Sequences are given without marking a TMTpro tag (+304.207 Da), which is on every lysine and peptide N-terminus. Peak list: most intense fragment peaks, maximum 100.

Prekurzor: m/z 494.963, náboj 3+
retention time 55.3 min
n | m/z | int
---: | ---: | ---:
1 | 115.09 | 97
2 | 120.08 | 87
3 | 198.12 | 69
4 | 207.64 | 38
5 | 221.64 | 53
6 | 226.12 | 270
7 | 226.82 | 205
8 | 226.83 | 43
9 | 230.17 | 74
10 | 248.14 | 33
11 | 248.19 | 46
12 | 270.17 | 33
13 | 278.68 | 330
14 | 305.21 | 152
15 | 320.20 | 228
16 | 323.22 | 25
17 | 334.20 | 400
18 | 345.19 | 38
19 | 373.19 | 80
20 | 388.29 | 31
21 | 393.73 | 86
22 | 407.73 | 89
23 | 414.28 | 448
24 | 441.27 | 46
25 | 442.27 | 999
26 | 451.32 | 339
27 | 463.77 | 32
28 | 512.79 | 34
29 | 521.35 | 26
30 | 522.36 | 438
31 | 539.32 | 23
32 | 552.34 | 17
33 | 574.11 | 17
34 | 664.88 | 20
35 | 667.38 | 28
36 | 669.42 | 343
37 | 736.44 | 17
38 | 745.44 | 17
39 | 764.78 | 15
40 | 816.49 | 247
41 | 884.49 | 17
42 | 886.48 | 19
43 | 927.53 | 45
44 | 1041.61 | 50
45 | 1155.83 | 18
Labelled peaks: y1 = 451.32, y2 = 522.36, y3 = 669.42, y4 = 816.49, y6 = 1041.61, b1 = 442.27, b1++ = 221.64, b2 = 539.32, b2++ = 270.17, b3 = 667.38, b3++ = 334.20, b4++ = 407.73, y5-NH3 = 927.53, y6-NH3++ = 512.79, a1 = 414.28, internal PQ-CO = 198.12, internal PQ = 226.12, internal PQF = 373.19, immonium F = 120.08, intact tag = 305.21
Suggested sequence: HPQFFAK
Reliability: 0.99
Lower-ranked matches: -
Theoretical neutral mass: 1481.8640 Da | Share of listed intensity explained: 73% | Backbone bonds with an ion: 6 of 6 | Order not shown by the fragments: none

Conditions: Digestion was done with trypsin. Analysis was carried out on Orbitrap Fusion Lumos.